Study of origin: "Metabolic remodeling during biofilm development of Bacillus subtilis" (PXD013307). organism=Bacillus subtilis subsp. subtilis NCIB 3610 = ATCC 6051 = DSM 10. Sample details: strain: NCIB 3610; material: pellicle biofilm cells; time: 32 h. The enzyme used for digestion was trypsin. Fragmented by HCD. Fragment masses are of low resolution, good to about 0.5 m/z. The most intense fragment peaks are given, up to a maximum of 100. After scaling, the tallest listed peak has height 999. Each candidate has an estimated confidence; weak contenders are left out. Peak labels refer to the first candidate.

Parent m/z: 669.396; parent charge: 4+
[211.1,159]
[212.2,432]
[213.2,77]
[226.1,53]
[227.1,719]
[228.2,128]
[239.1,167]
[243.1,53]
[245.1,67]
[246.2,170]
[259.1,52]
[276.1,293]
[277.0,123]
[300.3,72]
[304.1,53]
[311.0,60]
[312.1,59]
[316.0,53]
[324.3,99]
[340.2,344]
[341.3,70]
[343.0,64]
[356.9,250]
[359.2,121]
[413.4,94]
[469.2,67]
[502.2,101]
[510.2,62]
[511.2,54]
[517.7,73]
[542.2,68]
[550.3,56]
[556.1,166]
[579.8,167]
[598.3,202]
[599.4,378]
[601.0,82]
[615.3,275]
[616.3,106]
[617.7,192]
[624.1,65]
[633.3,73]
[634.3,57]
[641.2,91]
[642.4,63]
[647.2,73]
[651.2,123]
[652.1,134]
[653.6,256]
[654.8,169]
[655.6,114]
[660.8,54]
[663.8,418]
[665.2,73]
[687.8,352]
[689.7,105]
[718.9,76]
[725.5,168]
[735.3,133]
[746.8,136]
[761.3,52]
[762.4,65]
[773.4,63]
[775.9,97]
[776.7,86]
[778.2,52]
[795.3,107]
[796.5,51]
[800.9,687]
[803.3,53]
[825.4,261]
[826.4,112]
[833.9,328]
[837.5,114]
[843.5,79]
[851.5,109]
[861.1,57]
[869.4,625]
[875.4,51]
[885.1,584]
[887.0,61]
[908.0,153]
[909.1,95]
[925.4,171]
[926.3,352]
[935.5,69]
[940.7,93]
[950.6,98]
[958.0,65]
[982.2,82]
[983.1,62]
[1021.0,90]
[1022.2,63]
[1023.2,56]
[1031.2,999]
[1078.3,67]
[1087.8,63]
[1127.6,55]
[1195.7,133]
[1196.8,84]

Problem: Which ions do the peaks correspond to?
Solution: 246.2 [y2]; 359.2 [y3]; 1195.7 [y10]; 718.9 [y12++]; 775.9 [y13++]; 833.9 [y14++]; 556.1 [y14+++]; 869.4 [y15++]; 579.8 [y15+++]; 925.4 [y16++]; 982.2 [y17++]; 687.8 [y18+++]; 800.9 [y21+++]; 276.1 [b2]; 502.2 [b4]; 615.3 [b5]; 356.9 [b6++]; 825.4 [b7]; 413.4 [b7++]; 735.3 [b19+++]; 259.1 [b2-NH3]; 598.3 [b5-NH3 or y10++]; 616.3 [b5 isotope]; 826.4 [b7 isotope]; 1196.8 [y10 isotope]

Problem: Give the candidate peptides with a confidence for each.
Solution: M(ox)KPEIPLLADNKIPIRDELLLVK
Assignment confidence: 99%
Alternatives: -

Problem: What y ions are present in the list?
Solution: y2, y3, y10, y12, y13, y14, y15, y16, y17, y18 and y21.